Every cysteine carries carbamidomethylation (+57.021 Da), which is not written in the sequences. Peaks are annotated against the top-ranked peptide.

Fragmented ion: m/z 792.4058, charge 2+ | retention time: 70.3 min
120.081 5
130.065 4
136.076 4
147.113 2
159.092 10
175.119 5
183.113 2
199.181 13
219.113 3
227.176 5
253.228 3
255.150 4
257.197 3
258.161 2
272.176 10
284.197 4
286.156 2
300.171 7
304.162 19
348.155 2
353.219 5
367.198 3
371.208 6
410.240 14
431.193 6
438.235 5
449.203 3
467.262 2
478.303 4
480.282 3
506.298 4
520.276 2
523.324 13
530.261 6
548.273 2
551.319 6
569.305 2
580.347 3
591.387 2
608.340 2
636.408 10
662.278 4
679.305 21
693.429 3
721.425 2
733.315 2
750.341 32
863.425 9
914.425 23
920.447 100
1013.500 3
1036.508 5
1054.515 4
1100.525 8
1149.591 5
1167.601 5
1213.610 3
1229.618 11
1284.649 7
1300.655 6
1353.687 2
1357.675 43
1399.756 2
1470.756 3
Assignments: y1 (147.113); y8 (914.425); y9 (1013.500); y10 (1100.525); y11 (1213.610); y12 (1284.649); b2 (300.171); b3 (371.208); y8-17^2 (449.203); a2 (272.176); immonium F (120.081); immonium Y (136.076); immonium W (159.092)
Candidate: WLAISVPSYSEFGK, 90%
Theoretical neutral mass: 1582.8031 Da | Explained intensity: 18% | Measured neutral mass: 1582.797 Da | Residues the ladder does not order: W1-L2, P7-G13

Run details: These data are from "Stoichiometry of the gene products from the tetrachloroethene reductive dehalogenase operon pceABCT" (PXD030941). enzyme=trypsin. The instrument was Orbitrap Exploris 480.